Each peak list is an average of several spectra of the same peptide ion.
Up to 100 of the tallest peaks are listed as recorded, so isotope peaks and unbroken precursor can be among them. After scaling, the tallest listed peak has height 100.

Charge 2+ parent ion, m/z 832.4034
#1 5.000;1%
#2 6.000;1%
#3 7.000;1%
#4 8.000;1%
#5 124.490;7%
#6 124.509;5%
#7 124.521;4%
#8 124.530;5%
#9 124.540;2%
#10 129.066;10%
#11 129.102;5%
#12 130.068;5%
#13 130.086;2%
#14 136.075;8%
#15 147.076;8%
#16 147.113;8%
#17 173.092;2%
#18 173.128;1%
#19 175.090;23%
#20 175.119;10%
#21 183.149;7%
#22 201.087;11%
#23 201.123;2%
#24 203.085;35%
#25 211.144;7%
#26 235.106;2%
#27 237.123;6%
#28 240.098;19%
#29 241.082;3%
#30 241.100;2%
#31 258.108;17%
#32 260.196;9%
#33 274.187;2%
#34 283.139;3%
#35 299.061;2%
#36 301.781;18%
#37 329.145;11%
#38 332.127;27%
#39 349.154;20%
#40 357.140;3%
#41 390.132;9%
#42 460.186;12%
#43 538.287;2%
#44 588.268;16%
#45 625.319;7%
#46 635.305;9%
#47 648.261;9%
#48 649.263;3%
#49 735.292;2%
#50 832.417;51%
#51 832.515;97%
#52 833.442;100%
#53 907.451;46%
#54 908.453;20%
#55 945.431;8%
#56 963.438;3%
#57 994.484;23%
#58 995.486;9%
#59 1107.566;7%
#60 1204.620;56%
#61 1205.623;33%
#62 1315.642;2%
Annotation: 147.113 y1, 260.196 y2, 538.287 y4, 625.319 y5, 907.451 y8, 994.484 y9, 1107.566 y10, 1204.620 y11, 203.085 b2, 332.127 b3, 460.186 b4, 129.102 y1-H2O, 130.086 y1-NH3, 1315.642 y12-NH3, 175.090 a2, 173.092 int. AE-CO, 173.128 int. LS-CO, 183.149 int. PL-CO, 201.087 int. AE, 201.123 int. LS, 211.144 int. PL, 240.098 int. EQ-H2O, 258.108 int. EQ, 283.139 int. PGQ, 329.145 int. AEQ, 648.261 int. PGQSYD, 136.075 imm(Y), 241.100 int. EQ-H2O 13C, 649.263 int. PGQSYD 13C, 908.453 y8 13C, 995.486 y9 13C, 1205.623 y11 13C
Possible peptides:
  MAEQPLSPGQSYDIK (prob. 99%)
Mods: none | Molecular formula: C72H114N18O25S | Intensity explained: 51% | Protein match: Sulfate adenylyltransferase subunit 1 (cysN, P23845) | Location: 344-358 | Order taken from the database: M1-A2, P8-Q10, Y12-D13

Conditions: This sample is of Escherichia coli origin. Ions fragmented via HCD.